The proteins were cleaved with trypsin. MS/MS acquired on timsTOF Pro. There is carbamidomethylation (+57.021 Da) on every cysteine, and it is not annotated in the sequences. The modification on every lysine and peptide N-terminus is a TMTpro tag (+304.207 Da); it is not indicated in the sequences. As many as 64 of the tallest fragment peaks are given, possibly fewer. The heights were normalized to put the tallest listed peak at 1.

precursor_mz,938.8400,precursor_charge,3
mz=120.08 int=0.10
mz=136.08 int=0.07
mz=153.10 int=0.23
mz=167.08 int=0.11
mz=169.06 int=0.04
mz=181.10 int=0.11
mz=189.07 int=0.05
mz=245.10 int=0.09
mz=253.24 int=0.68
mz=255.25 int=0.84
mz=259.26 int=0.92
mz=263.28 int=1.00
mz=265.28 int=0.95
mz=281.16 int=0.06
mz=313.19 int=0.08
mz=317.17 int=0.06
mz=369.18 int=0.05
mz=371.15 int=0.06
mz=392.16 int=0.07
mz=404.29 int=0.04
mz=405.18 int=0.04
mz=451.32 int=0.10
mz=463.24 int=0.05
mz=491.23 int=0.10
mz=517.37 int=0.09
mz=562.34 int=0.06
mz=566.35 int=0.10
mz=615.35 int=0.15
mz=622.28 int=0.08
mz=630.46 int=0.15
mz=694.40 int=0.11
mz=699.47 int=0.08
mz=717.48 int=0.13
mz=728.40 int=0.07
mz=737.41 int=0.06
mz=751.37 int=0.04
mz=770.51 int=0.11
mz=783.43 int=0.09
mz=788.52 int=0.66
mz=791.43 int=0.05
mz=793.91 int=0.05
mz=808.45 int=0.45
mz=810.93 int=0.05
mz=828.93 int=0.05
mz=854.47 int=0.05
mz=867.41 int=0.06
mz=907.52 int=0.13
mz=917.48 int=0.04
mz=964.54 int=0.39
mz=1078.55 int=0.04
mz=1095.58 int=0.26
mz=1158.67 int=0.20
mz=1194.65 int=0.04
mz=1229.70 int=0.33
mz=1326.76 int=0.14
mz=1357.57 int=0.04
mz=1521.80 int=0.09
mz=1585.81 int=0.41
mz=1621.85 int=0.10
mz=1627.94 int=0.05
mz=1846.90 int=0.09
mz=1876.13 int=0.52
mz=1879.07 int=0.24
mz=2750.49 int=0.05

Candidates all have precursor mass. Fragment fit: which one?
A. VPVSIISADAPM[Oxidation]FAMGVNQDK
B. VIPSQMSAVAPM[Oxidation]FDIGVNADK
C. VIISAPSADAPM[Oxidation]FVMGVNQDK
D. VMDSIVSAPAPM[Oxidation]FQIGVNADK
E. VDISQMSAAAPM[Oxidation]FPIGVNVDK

The answer is C. Match counts for b and y ions: 8 for A, 5 for B, 18 for C, 4 for D and 3 for E.

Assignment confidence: 99%
Fragment ions: 788.52 = b5, 808.45 = y4, 1585.81 = y11, 964.54 = y6, 1229.70 = b10, 1095.58 = y7, 1158.67 = b9, 630.46 = b3, 1326.76 = b11, 907.52 = y5, 717.48 = b4, 694.40 = y3, 770.51 = b5-H2O, 451.32 = y1, 491.23 = internal PM[Oxidation]FV, 566.35 = y2, 120.08 = Imm-F, 517.37 = b2, 1521.80 = y11-CH4SO, 699.47 = b4-H2O, 392.16 = internal PM[Oxidation]F, 371.15 = internal PSAD, 791.43 = y4-NH3, 828.93 = y12 2+, 1078.55 = y7-NH3, 1194.65 = y8, 404.29 = b1